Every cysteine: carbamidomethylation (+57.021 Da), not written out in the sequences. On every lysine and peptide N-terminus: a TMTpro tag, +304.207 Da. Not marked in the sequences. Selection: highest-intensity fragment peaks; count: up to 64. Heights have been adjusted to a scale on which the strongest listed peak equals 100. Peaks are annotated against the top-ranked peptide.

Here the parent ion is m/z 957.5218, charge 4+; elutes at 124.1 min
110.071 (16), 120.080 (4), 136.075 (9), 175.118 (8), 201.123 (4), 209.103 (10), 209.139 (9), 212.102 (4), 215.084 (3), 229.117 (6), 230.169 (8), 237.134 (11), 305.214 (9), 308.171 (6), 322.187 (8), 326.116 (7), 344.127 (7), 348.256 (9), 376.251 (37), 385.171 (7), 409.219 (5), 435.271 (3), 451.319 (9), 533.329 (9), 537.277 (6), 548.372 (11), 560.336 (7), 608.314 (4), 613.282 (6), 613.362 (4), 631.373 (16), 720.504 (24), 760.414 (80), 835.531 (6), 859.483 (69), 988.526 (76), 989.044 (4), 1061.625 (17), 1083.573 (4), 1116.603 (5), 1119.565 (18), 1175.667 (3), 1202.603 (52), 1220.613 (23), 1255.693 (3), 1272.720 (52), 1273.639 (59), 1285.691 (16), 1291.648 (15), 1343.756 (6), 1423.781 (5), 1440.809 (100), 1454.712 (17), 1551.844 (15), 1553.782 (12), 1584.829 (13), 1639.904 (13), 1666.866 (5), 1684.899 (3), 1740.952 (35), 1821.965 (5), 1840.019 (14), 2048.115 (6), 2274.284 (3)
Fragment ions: 110.071 [immonium H], 136.075 [immonium Y], 175.118 [y1], 201.123 [int. VT], 209.103 [int. AH], 209.139 [int. HV-CO], 212.102 [int. PN], 229.117 [int. EV], 237.134 [int. HV], 305.214 [cleaved tag], 308.171 [int. AHV], 322.187 [int. LAH], 348.256 [a1], 376.251 [b1], 385.171 [int. PSAE], 409.219 [int. AHVT], 435.271 [int. ILAH], 560.336 [b3], 613.282 [int. PSAEVE], 613.362 [b4-H2O], 631.373 [b4], 720.504 [y3], 760.414 [b5], 835.531 [y4], 859.483 [b6], 988.526 [b7], 989.044 [y15 2+], 1061.625 [y6], 1119.565 [b8], 1175.667 [y7], 1202.603 [b9-H2O], 1220.613 [b9], 1255.693 [y8-NH3], 1272.720 [y8], 1273.639 [b10-H2O], 1291.648 [b10], 1343.756 [y9], 1423.781 [y10-NH3], 1440.809 [y10], 1454.712 [b11], 1551.844 [y11-NH3], 1553.782 [b12], 1639.904 [y12], 1666.866 [b13], 1740.952 [y13], 1840.019 [y14], 2048.115 [y16], 2274.284 [y18]
Likeliest peptide: APSAEVEMTAYVILAHVTAQPAPNPEDLKR, 99%
Mods: only the fixed ones | Chemical formula: C158[13C]14H278N40[15N]4O51S | Mass error: -0.1 ppm | Matched intensity: 89% | Bonds covered: 25 of 29 | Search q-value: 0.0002 | Protein match: Alpha-2-macroglobulin (A2M, Q7SIH1) | Protein positions: 1238-1267 | Residues whose order the peaks leave open: P2-S3, A19-Q20, P25-E26, L28-K29

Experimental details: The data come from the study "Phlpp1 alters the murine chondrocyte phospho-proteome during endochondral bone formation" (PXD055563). Species: Mus musculus. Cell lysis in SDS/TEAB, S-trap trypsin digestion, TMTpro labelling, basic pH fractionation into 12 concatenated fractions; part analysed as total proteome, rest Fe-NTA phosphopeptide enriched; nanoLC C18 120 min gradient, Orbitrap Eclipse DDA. Sample conditions: material: chondrocytes; extract: total protein (unenriched); fraction: 01. The proteins had been digested by trypsin.